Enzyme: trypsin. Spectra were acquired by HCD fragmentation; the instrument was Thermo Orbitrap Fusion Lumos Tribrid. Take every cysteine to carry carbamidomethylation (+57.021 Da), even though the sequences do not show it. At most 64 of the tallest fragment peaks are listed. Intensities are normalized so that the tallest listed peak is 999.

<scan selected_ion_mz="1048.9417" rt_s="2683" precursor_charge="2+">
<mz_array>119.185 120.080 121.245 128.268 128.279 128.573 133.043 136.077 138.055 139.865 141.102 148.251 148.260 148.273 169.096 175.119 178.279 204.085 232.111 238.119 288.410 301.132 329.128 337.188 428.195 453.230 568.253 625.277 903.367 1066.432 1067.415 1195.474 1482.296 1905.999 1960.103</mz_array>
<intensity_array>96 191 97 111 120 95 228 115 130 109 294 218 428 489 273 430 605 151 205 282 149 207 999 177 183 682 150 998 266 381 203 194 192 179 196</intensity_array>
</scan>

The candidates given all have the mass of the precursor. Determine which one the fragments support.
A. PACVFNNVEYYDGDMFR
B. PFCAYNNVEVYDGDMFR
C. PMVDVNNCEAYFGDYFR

A (PACVFNNVEYYDGDMFR). For the b and y ions, the match counts are 10 for A, 5 for B and 1 for C.

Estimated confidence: very high
Peak identities: 175.119 (y1), 453.230 (y3), 568.253 (y4), 625.277 (y5), 903.367 (y7), 1066.432 (y8), 1195.474 (y9), 169.096 (b2), 329.128 (b3), 428.195 (b4), 141.102 (a2), 301.132 (a3), 120.080 (imm(F)), 133.043 (imm(C(cam))), 136.077 (imm(Y))